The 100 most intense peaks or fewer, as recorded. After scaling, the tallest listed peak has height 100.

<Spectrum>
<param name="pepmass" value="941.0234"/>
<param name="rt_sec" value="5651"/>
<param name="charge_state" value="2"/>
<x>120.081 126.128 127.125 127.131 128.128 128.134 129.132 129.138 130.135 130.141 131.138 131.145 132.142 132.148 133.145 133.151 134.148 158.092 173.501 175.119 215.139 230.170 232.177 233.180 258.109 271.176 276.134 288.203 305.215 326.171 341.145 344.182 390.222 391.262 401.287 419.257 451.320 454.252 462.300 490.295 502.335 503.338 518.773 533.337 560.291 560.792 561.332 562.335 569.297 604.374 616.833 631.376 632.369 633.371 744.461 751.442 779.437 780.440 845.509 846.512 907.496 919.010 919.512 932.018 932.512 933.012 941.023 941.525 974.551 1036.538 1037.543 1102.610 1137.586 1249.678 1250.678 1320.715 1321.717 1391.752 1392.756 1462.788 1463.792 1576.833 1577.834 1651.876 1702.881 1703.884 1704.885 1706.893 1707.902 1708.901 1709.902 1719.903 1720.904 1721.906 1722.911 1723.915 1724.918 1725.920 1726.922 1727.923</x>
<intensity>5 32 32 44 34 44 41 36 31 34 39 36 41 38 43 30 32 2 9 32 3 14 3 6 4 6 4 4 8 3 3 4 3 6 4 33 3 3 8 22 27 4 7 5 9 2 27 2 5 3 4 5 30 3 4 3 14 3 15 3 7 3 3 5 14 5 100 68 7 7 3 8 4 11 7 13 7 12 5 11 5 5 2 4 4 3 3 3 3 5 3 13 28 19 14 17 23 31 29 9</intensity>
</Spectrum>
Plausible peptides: {"[+304.2071]-NAAAFQETLETLIR": 0.99}
Modifications: a TMTpro tag on the N-terminus
Precursor error: -0.3 ppm
Explained intensity: 81%
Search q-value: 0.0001
Protein: Glypican 5 (Gpc5, A0ABK0LRH5)
Residues: 176-189
Taxon: Rattus norvegicus
Measured neutral mass: 1880.032 Da
Order not shown by the fragments: none
Annotation: 941.02 is precursor++, 941.53 is precursor++ isotope, 128.13 is reporter ion, 127.13 is reporter ion, 133.15 is reporter ion, 132.14 is reporter ion, 129.13 is reporter ion, 131.14 is reporter ion, 132.15 is reporter ion, 131.15 is reporter ion, 129.14 is reporter ion, 128.13 is reporter ion, 130.14 is reporter ion, 419.26 is b1, 126.13 is reporter ion, 127.13 is reporter ion, 134.15 is reporter ion, 175.12 is y1, 130.14 is reporter ion, 133.15 is reporter ion, 632.37 is b4, 502.34 is y4, 561.33 is b3, 490.30 is b2, 845.51 is y7, 779.44 is b5, 932.51 is precursor-NH3++, 1320.72 is y11, 1391.75 is y12, 1249.68 is y10, 1462.79 is y13, 462.30 is a2, 1102.61 is y9, 305.22 is whole tag, 1036.54 is b7, 907.50 is b6, 974.55 is y8, 1321.72 is y11 isotope, 1250.68 is y10 isotope, 391.26 is a1, 271.18 is y2-NH3, 631.38 is y5, 533.34 is a3, 120.08 is imm. F, 1463.79 is y13 isotope, 933.01 is precursor-NH3++ isotope, 1392.76 is y12 isotope, 932.02 is precursor-H2O++, 288.20 is y2, 401.29 is y3, 616.83 is y10-NH3++, 276.13 is internal FQ, 1137.59 is b8, 344.18 is internal ETL, 744.46 is y6, 258.11 is internal QE, 503.34 is y4 isotope, 326.17 is internal ETL-H2O, 846.51 is y7 isotope, 215.14 is internal TL, 633.37 is b4 isotope, 751.44 is a5, 604.37 is a4, 780.44 is b5 isotope, 1037.54 is b7 isotope, 562.34 is b3 isotope, 158.09 is y1-NH3

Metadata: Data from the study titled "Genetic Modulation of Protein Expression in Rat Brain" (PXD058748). Species of origin: Rattus norvegicus. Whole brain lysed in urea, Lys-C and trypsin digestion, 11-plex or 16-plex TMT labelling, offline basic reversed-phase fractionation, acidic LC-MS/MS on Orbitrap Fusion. Conditions of this sample: material: whole brain. Digest: trypsin. The mass spectrometer used was Orbitrap Fusion, with HCD as the fragmentation method.